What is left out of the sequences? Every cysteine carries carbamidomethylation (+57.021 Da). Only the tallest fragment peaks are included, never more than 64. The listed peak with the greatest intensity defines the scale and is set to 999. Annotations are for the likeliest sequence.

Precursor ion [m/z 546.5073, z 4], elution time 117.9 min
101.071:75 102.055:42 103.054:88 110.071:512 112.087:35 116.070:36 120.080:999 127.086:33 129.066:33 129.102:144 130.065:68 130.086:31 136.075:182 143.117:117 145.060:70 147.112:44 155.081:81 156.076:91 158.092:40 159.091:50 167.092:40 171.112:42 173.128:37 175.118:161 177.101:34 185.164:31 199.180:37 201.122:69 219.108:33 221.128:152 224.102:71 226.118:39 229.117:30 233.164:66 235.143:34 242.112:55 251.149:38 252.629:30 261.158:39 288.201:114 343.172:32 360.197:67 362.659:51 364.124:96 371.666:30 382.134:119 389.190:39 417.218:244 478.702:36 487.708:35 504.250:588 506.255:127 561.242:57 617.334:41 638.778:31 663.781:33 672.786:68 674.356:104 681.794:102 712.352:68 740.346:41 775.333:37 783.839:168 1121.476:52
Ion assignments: 175.118 -> y1 +R; 360.197 -> y3 +GQ; 417.218 -> y4 +G; 504.250 -> y5 +S; 252.629 -> y5 2+; 617.334 -> y6 +I; 674.356 -> y7 +G; 382.134 -> b3 +EDH; 487.708 -> b9 2+; 1121.476 -> b10 +F; 561.242 -> b10 2+; 681.794 -> b13 2+ +PGS; 783.839 -> b15 2+ +FG; 158.092 -> y1-NH3; 343.172 -> y3-NH3; 364.124 -> b3-H2O; 478.702 -> b9-H2O 2+; 672.786 -> b13-H2O 2+; 102.055 -> a1; 127.086 -> PG-CO internal; 143.117 -> GI-CO internal; 145.060 -> GS internal; 155.081 -> PG internal; 171.112 -> GI internal; 173.128 -> IS-CO internal; 201.122 -> IS internal; 224.102 -> PGS-H2O internal; 242.112 -> PGS internal; 389.190 -> HPPG internal; 101.071 -> imm. Q; 110.071 -> imm. H; 112.087 -> imm. R-NH3; 120.080 -> imm. F
Proposed sequence: EDHPPGHFGFPGSFGISGGQR - secure, 99%
PTMs: none
Precursor error: +0.9 ppm
Backbone bonds with an ion: 10 of 20
Observed mass: 2182.000 Da

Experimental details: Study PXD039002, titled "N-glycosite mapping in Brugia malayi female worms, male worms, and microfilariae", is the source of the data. The sample was taken from Brugia malayi. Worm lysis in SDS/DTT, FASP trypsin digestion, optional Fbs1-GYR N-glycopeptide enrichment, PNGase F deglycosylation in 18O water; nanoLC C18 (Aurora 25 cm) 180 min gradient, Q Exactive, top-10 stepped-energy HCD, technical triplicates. Sample conditions: material: microfilariae; time: microfilariae; treatment: PNGase F deglycosylation in 18O water; extract: total tryptic peptides (no enrichment). enzyme=trypsin. Measured on Q Exactive (HCD).